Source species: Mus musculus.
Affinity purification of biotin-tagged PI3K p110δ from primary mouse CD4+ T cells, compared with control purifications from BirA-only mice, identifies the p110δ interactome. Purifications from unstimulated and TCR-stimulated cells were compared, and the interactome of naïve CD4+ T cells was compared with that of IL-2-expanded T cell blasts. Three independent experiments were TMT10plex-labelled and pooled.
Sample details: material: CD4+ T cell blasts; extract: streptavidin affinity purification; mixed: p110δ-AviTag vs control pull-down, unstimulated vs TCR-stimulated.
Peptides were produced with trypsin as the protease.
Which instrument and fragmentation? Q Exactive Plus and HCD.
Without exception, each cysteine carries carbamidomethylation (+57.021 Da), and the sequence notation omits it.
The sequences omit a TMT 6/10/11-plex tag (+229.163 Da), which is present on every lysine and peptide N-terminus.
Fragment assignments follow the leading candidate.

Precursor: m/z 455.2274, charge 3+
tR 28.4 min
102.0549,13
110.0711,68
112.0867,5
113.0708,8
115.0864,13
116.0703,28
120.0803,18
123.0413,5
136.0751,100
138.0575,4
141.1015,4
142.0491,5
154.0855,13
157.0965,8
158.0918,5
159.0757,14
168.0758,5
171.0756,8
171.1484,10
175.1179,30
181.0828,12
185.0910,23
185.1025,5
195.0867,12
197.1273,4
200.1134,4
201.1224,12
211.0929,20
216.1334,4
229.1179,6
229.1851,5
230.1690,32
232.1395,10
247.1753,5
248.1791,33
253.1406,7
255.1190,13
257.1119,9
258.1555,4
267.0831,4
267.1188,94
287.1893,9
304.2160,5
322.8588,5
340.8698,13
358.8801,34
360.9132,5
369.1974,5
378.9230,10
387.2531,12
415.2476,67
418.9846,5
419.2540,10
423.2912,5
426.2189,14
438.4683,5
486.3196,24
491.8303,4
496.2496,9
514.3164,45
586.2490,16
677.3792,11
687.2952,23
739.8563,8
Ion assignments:
immonium Y: 136.0751
immonium H: 110.0711
b2: 415.2476
b3: 514.3164
intact tag: 230.1690
y1: 175.1179
a3: 486.3196
y6: 687.2952
y5: 586.2490
y4: 426.2189
a2: 387.2531
internal-GH: 195.0867
b4: 677.3792
y2: 232.1395
b1: 287.1893
immonium R-NH3: 112.0867
y3: 369.1974
y3²⁺: 185.1025
y1-NH3: 158.0918
Sequence: GQVYTCGHGR
Confidence in the match: very high, 99%
Modified residues: only the fixed ones; Molecular formula: C54[13C]4H91N18[15N]O17S; Mass error: -4.5 ppm; Explained intensity: 48%; Bond coverage: 9 of 9; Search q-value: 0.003; Protein's organism: Mus musculus; Measured neutral mass: 1362.660 Da